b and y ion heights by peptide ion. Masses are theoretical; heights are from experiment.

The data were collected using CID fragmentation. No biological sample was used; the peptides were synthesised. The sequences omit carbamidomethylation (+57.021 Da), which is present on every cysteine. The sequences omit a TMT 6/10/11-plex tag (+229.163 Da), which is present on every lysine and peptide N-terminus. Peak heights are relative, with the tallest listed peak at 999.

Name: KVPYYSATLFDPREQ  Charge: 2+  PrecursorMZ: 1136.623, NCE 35
529.273;839 [y4]
587.428;80 [b1]
686.497;80 [b2]
872.490;10 [b11^2+]
946.613;20 [b4]
999.067;20 [b13^2+]
1063.588;30 [b14^2+]
1109.676;20 [b5]
1196.708;10 [b6]
1267.745;10 [b7]
1368.793;10 [b8]
1481.877;30 [b9]
1586.749;70 [y13]
1628.945;20 [b10]
1685.817;20 [y14]
1743.972;999 [b11]

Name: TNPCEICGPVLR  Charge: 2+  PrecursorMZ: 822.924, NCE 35
288.203;20 [y2]
331.218;230 [b1]
387.271;60 [y3]
445.261;490 [b2]
484.324;80 [y4]
541.346;190 [y5]
542.314;90 [b3]
600.797;310 [y10^2+]
657.818;30 [y11^2+]
701.376;260 [y6]
702.344;220 [b4]
831.387;360 [b5]
943.503;130 [y8]
944.471;380 [b6]
1103.534;80 [y9]
1104.502;250 [b7]
1161.523;170 [b8]
1200.586;999 [y10]
1314.629;330 [y11]
1357.644;110 [b10]
1470.728;150 [b11]